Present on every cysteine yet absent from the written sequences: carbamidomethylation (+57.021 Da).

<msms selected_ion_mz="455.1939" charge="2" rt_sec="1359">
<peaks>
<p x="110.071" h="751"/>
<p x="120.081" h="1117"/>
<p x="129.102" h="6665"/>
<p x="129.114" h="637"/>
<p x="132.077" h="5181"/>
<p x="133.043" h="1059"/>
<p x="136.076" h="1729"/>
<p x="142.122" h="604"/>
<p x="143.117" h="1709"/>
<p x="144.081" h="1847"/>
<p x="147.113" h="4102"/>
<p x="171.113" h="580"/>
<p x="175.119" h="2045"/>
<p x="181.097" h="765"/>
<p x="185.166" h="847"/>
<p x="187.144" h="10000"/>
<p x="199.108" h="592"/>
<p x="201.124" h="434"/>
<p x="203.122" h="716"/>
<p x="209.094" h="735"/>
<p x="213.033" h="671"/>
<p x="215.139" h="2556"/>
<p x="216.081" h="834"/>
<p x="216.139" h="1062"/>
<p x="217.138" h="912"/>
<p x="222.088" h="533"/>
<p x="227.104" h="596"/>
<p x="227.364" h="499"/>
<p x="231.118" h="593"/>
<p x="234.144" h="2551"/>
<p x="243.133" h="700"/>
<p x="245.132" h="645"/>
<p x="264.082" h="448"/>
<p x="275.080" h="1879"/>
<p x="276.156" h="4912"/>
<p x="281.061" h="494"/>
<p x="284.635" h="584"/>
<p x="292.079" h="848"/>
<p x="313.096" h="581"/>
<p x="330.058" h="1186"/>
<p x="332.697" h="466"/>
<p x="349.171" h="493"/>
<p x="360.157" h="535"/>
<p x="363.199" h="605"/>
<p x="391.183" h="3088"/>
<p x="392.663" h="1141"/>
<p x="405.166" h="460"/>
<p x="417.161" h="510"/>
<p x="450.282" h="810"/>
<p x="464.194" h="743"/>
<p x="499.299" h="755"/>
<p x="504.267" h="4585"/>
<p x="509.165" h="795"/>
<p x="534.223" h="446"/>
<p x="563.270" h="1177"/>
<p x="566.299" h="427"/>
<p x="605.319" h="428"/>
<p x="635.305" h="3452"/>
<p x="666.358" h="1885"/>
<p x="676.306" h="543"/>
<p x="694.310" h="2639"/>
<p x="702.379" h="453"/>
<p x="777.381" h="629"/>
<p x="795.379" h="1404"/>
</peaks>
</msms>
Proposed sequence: NCMLDEK
Assignment confidence: 99%
Could also be: none in contention
PTMs: only the fixed ones
Chemical formula: C35H60N10O14S2
Calculated mass: 908.3732 Da
Error: +0.1 ppm
Intensity explained: 32%
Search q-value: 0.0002
From protein: Hepatocyte growth factor receptor (MET, P08581)
Protein's organism: Homo sapiens
Residues the ladder does not order: N1-C2
Annotation: 129.102 = y1-H2O | 133.043 = imm. C(cam) | 147.113 = y1 | 275.080 = b2 | 276.156 = y2 | 360.157 = MLD internal | 391.183 = y3 | 504.267 = y4 | 635.305 = y5

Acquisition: The origin of the sample is Homo sapiens. Sample conditions: strain: ARPE-19; material: late endosomes; genotype: wild type. The proteins underwent trypsin digestion. Data acquired on Q Exactive HF.